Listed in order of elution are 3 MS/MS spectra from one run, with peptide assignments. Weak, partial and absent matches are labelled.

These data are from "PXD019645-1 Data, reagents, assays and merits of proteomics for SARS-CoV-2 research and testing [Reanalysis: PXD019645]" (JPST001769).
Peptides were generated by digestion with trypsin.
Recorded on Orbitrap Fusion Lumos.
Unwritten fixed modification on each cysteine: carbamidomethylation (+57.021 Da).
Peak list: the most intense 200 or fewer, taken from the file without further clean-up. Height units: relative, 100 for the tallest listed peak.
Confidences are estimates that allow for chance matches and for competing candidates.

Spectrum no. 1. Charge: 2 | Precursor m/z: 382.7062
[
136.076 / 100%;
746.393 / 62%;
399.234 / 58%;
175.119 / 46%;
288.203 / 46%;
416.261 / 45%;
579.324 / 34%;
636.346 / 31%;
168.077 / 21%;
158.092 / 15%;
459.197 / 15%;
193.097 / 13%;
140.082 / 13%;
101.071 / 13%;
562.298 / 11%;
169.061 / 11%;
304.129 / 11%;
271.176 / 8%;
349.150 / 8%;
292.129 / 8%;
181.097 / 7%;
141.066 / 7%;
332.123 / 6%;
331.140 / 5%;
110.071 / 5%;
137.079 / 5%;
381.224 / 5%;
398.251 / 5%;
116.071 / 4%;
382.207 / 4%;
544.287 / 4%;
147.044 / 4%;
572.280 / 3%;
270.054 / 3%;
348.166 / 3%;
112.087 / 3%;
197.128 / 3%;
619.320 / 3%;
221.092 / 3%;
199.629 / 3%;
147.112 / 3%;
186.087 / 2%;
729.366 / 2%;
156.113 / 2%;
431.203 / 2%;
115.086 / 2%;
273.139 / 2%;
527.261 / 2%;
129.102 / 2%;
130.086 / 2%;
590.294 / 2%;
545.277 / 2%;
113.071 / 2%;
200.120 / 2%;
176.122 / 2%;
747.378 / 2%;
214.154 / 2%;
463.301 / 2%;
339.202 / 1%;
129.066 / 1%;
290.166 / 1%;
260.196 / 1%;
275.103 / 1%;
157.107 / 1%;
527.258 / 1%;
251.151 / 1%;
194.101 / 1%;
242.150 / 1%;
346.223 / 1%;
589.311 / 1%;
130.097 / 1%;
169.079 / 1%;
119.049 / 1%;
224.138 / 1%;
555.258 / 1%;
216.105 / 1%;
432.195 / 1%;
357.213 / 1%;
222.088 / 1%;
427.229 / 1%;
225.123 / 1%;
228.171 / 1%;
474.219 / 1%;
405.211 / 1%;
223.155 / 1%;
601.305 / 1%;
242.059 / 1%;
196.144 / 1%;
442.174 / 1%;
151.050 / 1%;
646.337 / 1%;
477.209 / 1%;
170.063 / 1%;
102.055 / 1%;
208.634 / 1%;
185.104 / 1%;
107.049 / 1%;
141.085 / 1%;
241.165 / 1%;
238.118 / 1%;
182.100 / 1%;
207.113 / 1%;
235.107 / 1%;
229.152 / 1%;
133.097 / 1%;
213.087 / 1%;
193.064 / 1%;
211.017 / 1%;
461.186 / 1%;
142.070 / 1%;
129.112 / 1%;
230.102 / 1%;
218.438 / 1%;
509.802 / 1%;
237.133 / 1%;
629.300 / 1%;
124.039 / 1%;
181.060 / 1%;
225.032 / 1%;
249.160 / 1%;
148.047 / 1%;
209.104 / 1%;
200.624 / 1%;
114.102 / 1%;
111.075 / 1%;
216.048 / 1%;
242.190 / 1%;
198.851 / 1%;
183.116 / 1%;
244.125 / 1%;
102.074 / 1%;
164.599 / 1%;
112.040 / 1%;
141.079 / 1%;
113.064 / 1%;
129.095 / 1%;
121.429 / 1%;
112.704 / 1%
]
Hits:
* QGFGSIR	30%
* something else	70%
Identified fragments:
- a1, 101.071
- a1 isotope, 102.074
- immonium R-17, 112.087
- immonium R, 129.112
- y1-18, 157.107
- a2, 158.092
- b2-18, 168.077
- b2-17, 169.061
- b2-18 isotope, 169.079
- b2-17 isotope, 170.063
- y1, 175.119
- y1 isotope, 176.122
- b2, 186.087
- y2-17, 271.176
- y2, 288.203
- y5(2+), 290.166
- internal-FGS, 292.129
- internal-GFGS, 349.150
- internal-FGSI, 405.211
- b5-18, 459.197
- b5, 477.209
- y5-17, 562.298
- b6-18, 572.280
- y5, 579.324
- b6, 590.294
- y6-17, 619.320
- y6, 636.346

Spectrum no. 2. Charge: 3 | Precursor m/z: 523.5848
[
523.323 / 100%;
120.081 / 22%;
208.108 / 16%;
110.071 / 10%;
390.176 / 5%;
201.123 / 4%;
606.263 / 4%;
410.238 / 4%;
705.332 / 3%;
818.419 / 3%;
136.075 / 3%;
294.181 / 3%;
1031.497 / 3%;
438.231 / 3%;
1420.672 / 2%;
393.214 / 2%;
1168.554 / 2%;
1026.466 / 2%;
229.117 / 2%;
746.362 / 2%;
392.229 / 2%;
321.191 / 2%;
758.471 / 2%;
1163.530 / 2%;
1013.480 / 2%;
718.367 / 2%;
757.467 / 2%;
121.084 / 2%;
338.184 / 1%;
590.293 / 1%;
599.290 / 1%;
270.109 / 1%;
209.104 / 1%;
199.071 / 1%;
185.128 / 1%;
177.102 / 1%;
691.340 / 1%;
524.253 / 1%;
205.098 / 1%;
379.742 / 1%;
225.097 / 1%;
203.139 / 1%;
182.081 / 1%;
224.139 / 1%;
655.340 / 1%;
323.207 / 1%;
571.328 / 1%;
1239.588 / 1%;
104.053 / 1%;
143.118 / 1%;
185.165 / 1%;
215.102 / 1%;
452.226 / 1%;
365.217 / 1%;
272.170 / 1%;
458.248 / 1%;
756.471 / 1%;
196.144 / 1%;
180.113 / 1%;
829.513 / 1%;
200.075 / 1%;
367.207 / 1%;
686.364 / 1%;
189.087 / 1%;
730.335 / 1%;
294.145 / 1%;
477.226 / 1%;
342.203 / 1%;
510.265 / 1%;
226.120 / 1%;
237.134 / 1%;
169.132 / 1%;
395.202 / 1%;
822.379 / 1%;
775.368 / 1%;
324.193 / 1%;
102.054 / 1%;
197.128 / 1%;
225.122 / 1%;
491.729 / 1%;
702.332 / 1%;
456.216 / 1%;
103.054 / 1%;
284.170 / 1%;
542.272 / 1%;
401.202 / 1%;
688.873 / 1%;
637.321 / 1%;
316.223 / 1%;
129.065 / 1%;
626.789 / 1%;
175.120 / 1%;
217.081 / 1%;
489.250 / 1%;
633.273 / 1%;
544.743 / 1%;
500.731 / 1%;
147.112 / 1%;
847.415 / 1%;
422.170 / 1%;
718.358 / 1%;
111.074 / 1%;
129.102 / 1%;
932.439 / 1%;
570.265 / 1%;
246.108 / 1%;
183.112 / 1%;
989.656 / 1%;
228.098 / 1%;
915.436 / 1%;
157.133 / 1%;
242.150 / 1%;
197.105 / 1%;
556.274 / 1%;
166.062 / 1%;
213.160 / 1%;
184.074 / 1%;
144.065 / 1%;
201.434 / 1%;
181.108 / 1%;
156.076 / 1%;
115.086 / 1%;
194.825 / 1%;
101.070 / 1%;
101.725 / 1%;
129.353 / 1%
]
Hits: unassigned

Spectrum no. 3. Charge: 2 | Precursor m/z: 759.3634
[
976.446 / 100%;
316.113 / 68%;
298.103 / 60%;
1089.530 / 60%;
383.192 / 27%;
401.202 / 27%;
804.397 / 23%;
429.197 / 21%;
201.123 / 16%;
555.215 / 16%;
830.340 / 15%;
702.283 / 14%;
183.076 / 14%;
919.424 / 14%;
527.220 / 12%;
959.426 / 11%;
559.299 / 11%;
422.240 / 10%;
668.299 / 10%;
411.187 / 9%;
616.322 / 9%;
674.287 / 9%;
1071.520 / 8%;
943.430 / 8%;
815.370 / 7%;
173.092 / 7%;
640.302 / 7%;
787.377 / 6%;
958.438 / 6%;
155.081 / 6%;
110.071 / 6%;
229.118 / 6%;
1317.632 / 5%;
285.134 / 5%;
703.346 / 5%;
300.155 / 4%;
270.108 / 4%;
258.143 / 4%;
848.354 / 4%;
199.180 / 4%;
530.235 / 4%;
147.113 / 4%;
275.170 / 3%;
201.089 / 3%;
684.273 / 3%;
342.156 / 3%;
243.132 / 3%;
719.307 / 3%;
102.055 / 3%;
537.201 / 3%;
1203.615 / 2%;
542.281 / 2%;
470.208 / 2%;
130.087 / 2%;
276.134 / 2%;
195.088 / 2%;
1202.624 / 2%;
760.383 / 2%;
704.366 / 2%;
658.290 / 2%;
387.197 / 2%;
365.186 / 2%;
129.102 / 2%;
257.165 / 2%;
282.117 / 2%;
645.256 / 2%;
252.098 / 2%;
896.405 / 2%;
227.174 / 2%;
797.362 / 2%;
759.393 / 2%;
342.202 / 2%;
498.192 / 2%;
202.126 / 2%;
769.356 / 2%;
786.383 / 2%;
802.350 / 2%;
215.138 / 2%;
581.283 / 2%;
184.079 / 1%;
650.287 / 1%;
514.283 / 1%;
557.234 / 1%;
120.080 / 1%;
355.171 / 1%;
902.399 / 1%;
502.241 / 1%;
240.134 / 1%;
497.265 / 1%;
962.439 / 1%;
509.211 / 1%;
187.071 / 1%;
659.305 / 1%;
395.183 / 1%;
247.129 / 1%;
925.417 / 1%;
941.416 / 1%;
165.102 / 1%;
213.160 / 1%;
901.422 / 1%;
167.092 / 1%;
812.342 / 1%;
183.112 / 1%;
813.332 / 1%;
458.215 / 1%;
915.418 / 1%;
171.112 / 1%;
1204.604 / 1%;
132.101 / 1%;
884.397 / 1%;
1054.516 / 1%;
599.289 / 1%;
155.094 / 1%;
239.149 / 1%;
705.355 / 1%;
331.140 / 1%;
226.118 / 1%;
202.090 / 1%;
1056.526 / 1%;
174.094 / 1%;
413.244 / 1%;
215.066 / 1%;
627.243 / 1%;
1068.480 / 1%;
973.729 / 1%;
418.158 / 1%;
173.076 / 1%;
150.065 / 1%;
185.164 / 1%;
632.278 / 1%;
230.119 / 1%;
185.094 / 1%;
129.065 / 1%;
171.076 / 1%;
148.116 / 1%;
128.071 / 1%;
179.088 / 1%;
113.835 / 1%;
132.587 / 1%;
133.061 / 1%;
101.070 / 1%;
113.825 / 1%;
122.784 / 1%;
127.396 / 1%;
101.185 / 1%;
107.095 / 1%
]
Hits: no confident match